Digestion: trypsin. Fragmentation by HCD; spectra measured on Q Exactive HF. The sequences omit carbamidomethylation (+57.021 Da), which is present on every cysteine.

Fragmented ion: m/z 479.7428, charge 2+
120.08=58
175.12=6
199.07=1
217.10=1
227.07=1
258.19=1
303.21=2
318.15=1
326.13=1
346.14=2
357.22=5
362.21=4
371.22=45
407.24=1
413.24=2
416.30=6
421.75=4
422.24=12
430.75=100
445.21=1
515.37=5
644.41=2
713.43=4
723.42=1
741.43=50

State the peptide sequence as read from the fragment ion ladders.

Since the precursor at m/z 479.7428 has charge 2+, its neutral mass is 957.471 Da.

y series, read from the C-terminus, beginning at water plus a proton (19.018):
y1 175.12: +156.10 = R
y2 303.21: +128.09 = K
y3 416.30: +113.09 = L/I
y4 515.37: +99.07 = V
y5 644.41: +129.04 = E
The last y ion falls 314.07 short of MH+, which corresponds to residues left unassigned

From these steps alone: <314.07>EVLKR. Leu and Ile weigh the same, so both are written L.

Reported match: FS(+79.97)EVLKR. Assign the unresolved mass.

FS(+79.97) weighs 314.067, for the gap of 314.07.
Its calculated mass is 957.468 Da, and the precursor gives 957.471.

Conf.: secure
Matched peaks: 430.75: prec-H3PO4++ | 120.08: immonium F | 175.12: y1 | 416.30: y3 | 357.22: y6-H3PO4++ | 515.37: y4 | 713.43: y6-H3PO4 | 303.21: y2 | 346.14: b3-H3PO4 | 644.41: y5 | 217.10: b2-H3PO4 | 258.19: y4++ | 445.21: b4-H3PO4